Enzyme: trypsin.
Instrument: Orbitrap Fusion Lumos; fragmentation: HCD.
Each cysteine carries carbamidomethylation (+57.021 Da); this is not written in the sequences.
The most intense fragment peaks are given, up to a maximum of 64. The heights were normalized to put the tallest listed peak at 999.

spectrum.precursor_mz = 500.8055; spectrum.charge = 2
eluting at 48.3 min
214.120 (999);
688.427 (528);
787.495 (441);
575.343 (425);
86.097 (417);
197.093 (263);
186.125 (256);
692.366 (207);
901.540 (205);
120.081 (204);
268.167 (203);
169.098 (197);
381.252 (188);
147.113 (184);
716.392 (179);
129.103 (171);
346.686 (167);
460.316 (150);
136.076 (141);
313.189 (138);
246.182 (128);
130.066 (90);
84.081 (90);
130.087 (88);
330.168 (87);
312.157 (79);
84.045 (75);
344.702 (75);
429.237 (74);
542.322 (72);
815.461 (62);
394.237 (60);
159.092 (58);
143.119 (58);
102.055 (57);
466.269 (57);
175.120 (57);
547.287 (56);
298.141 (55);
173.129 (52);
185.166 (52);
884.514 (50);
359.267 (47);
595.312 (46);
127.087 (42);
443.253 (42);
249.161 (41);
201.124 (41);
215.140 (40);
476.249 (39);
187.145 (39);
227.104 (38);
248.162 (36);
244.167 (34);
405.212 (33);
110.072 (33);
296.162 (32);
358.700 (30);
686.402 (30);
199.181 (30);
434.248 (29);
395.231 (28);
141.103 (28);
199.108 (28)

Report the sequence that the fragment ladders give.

Given a precursor m/z of 500.8055 and a charge of 2+, the neutral mass equals 999.596 Da.

Stepping through the y ions from the C-terminus, beginning from water plus a proton (19.018):
y1 147.113: +128.095 = K
y2 246.182: +99.069 = V
y3 359.267: +113.085 = L/I
y4 460.316: +101.049 = T
y5 575.343: +115.027 = D
y6 688.427: +113.084 = L/I
y7 787.495: +99.068 = V
y8 901.540: +114.045 = N
From the final y ion to the whole peptide (MH+): 99.06 = V

Here is the b series, read from the N-terminus and starting from a proton (1.007):
b2 214.120: +213.113 = a gap that may be G + R, or N + V (this step gives no order)
b3 313.189: +99.069 = V

Matched peptide: VNVLDTLVK. Calculated mass: 999.596 Da. Telling L from I takes more than these masses.

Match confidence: 99%
Marked peaks: 84.08 imm K-NH3; 86.10 imm L/I; 129.10 y1-H2O; 130.09 y1-NH3; 147.11 y1; 186.13 a2; 187.15 int TL-CO; 197.09 b2-NH3; 214.12 b2; 215.14 int TL; 246.18 y2; 296.16 b3-NH3; 312.16 int LDT-H2O; 313.19 b3; 330.17 int LDT; 359.27 y3; 429.24 int VLDT; 443.25 int LDTL; 460.32 y4; 575.34 y5; 688.43 y6; 787.50 y7; 884.51 y8-NH3; 901.54 y8